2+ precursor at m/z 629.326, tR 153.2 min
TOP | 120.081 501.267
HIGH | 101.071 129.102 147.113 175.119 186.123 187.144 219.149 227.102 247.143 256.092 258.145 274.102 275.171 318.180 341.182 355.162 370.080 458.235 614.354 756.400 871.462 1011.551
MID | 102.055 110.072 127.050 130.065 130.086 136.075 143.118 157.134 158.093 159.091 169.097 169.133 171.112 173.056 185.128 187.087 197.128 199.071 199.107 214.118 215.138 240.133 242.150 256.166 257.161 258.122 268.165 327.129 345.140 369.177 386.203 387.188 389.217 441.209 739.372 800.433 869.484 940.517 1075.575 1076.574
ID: GDTIAWLPEQK
Match confidence: firm, 99%
Calculated monoisotopic mass: 1256.6401 Da | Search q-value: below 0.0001 | Protein match: Metallo-beta-lactamase domain protein (L490_0647, A0ABR4RNL4) | Species: Bordetella bronchiseptica | Precursor neutral mass: 1256.637 Da | Order not fixed by the main ion series: G1-D2, P8-E9
Annotation: imm Q (101.071), imm E (102.055), y1-H2O+ (129.102), y1-NH3+ (130.086), y1+ (147.113), imm W (159.091), b2+ (173.056), b3-H2O+ (256.092), y2-H2O+ (257.161), y2-NH3+ (258.145), b3+ (274.102), y2+ (275.171), internal-PEQ (355.162), b4-H2O+ (369.177), y3-H2O+ (386.203), b4+ (387.188), y4+ (501.267), y5+ (614.354), b7-H2O+ (739.372), y6+ (800.433), y7+ (871.462)
Apparently also in the isolation window: FVAALQGLPADR (2+, m/z 629.35): y1+ (175.119), b2+ (247.143), b3+ (318.180), b4+ (389.217), y4+ (458.235), y7+ (756.400), y8+ (869.484), y9+ (940.517), y10+ (1011.551)

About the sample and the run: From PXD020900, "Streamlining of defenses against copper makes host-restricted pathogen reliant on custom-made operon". Sample: Bordetella bronchiseptica. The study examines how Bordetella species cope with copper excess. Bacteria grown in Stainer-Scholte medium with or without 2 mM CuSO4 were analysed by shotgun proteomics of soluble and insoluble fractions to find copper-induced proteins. Sample conditions: material: cells; medium: Stainer-Scholte medium. The sample was digested using trypsin. For these measurements the instrument was Q Exactive.